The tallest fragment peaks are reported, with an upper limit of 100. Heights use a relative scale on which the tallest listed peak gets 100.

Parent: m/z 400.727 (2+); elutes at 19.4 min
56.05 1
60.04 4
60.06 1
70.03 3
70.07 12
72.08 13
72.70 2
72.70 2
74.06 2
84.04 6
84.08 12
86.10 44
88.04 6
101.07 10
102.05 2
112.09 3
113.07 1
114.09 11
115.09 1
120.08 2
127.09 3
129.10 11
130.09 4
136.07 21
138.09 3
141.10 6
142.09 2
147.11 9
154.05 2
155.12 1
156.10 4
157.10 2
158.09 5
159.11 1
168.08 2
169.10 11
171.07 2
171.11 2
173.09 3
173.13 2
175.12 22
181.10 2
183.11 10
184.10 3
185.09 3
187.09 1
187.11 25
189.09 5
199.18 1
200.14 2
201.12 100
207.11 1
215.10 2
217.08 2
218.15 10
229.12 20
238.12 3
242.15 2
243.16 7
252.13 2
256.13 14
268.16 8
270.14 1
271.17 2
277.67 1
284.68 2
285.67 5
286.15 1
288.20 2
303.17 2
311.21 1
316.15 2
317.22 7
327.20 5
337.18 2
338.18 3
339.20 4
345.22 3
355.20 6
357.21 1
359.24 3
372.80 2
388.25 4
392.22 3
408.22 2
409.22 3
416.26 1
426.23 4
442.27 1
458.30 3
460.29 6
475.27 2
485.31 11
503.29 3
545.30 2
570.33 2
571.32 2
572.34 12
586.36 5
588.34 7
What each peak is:
m/z 147.11: y(1)
m/z 218.15: y(2)
m/z 317.22: y(3)
m/z 388.25: y(4)
m/z 485.31: y(5)
m/z 243.16: y(5)²⁺
m/z 572.34: y(6)
m/z 229.12: b(2)
m/z 316.15: b(3)
m/z 129.10: y(1)-H2O
m/z 130.09: y(1)-NH3
m/z 200.14: y(2)-H2O
m/z 277.67: y(6)-H2O²⁺
m/z 88.04: a(1)
m/z 201.12: a(2)
m/z 141.10: internal-PA-CO
m/z 157.10: internal-SP-CO
m/z 169.10: internal-PA
m/z 171.11: internal-AV
m/z 185.09: internal-SP
m/z 238.12: internal-SPA-H2O
m/z 242.15: internal-AVA
m/z 256.13: internal-SPA
m/z 268.16: internal-PAV
m/z 339.20: internal-PAVA
m/z 355.20: internal-SPAV
m/z 60.04: immonium S
m/z 70.07: immonium P
m/z 72.08: immonium V
m/z 84.08: immonium K-NH3
m/z 86.10: immonium L/I
Rank 1: DLSPAVAK 99%
Chemical formula: C35H61N9O12; Calculated mass: 799.4440 Da; Cleavages seen: 6 of 7; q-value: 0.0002; Measured neutral mass: 799.439 Da

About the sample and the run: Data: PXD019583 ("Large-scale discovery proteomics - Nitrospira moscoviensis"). Species sampled: Nitrospira moscoviensis. Recorded for this sample: run type: fraction series; strain: M-1; genome: NZ_CP011801.1; material: cells; medium: NOB mineral salts medium with nitrite; setting: membrane bioreactor, steady state; extract: soluble protein fraction, high pH reversed-phase fractionated; fraction: high pH fraction 2. The protein sample was treated with trypsin for digestion. Acquisition was done on Q Exactive.